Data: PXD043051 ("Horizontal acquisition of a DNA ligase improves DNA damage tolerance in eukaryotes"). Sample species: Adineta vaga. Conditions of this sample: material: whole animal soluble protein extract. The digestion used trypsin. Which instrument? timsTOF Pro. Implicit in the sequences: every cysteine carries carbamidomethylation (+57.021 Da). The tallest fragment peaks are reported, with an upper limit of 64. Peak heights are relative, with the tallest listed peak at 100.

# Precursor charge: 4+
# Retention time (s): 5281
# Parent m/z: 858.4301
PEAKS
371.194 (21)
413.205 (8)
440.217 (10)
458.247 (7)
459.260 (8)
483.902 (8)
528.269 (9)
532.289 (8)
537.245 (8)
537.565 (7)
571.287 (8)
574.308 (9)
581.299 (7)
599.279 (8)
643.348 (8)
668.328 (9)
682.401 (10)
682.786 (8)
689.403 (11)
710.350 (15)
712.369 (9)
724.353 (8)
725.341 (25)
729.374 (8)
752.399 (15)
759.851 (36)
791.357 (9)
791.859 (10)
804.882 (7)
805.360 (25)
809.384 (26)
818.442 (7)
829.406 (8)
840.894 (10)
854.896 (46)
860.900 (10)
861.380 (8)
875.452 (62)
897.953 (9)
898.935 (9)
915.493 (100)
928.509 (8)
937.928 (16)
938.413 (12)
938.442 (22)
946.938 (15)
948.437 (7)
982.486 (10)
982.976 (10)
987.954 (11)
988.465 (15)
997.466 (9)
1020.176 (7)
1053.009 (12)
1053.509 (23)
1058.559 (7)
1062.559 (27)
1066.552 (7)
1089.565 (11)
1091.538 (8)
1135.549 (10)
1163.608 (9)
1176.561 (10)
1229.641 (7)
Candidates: {"SIVSGHEPHIDYNCVPSVIYTFPEVSWIGK": "90%"}
Theoretical neutral mass: 3429.6704 Da; Precursor error: +6.1 ppm; Share of listed intensity explained: 50%; Bonds covered: 13 of 29; Observed mass: 3429.691 Da
Assignments: 915.49 y8 | 854.90 b15 2+ | 1062.56 y9 | 725.34 b13 2+ | 805.36 b14 2+ | 1053.51 b19 2+ M+1 | 937.93 b17-H2O 2+ | 710.35 b7 | 988.47 b18-NH3 2+ M+1 | 946.94 b17 2+ | 1053.01 b19 2+ | 938.41 b17-NH3 2+ | 987.95 b18-NH3 2+ | 689.40 y6 | 1176.56 b21-NH3 2+ | 982.49 y17-H2O 2+ | 982.98 y17-NH3 2+ | 668.33 b12 2+ | 1163.61 y10 | 712.37 internal-PEVSWI | 537.25 b14 3+ | 483.90 b13 3+ | 413.21 internal-PEVS | 818.44 y7 | 458.25 y8 2+ | 581.30 b6